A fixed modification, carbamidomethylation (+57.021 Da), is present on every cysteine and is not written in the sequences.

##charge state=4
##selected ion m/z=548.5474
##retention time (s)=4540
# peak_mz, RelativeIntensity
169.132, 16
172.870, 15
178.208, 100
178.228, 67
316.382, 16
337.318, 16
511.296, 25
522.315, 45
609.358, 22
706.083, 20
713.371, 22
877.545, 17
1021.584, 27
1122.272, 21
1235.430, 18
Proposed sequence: QSMTLNLADPVGSLK[GG]PHLR
Match confidence: 0.60
Alternative assignments: something else (0.40)
Annotated peaks: {"511.296": "y8(2+)", "522.315": "y4", "609.358": "y10(2+)", "877.545": "y6", "1021.584": "y8"}

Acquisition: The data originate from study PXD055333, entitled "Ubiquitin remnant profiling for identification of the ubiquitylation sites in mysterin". The sample material stems from Homo sapiens. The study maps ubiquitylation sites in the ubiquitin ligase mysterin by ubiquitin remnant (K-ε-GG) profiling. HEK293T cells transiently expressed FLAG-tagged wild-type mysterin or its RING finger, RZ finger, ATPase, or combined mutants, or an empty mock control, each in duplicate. Recorded for this sample: strain: HEK293T; material: cells; extract: K-ε-GG ubiquitin remnant peptide enrichment. Protein cleavage by trypsin. MS2 spectra: HCD, acquired on Orbitrap Fusion Lumos.